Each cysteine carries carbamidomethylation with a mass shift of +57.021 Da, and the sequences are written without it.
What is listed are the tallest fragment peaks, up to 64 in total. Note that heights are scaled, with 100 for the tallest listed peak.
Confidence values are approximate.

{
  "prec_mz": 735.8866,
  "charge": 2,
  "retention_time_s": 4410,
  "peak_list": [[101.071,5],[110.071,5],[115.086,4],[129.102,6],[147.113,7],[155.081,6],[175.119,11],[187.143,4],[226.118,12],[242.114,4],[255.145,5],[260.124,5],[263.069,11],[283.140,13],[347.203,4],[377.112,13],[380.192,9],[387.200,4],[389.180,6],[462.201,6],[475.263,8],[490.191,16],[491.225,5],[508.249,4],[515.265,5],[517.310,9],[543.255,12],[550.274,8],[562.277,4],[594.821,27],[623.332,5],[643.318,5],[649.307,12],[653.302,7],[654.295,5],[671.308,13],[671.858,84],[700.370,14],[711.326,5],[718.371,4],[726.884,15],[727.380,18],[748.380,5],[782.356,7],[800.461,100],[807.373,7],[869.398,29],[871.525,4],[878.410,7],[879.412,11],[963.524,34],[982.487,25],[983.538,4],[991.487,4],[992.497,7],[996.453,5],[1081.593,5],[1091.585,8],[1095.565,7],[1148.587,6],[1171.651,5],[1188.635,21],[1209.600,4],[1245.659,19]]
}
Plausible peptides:
1. AGPGPQYPSVGLATR	firm, 99%
PTMs: none
Formula: C65H103N19O20
Calculated monoisotopic mass: 1469.7627 Da
Precursor error: -2.7 ppm
Matched intensity: 63%
Cleavages seen: 10 of 14
Precursor neutral mass: 1469.759 Da
Ions assigned: y1 (175.119) | y3 (347.203) | y5 (517.310) | y8 (800.461) | y9 (963.524) | y10 (1091.585) | y11 (1188.635) | y11(2+) (594.821) | y12 (1245.659) | y12(2+) (623.332) | y13(2+) (671.858) | y14(2+) (700.370) | b3 (226.118) | b4 (283.140) | b5 (380.192) | b6 (508.249) | b7 (671.308) | b6-17 (491.225) | b7-18 (653.302) | a2 (101.071) | a4 (255.145) | a7 (643.318) | prec-18(2+) (726.884) | prec-17(2+) (727.380) | int(GP) (155.081) | int(PQY) (389.180) | int(PGPQY) (543.255)
Another precursor seems to contribute: M(ox)DNLLSANYTDAK (2+, m/z 736.34): y1 (147.113) | b2 (263.069) | b3 (377.112) | y6 (711.326) | y8 (869.398) | y9 (982.487) | y10 (1095.565)

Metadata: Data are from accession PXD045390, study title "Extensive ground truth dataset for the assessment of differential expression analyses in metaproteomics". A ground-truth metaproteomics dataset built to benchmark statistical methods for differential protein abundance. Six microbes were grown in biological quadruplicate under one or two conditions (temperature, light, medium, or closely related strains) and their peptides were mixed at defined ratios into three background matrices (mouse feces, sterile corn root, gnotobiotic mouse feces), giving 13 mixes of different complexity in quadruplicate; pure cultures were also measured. The peptides result from digestion with trypsin. Spectra were acquired by HCD fragmentation; the instrument was Orbitrap Exploris 480.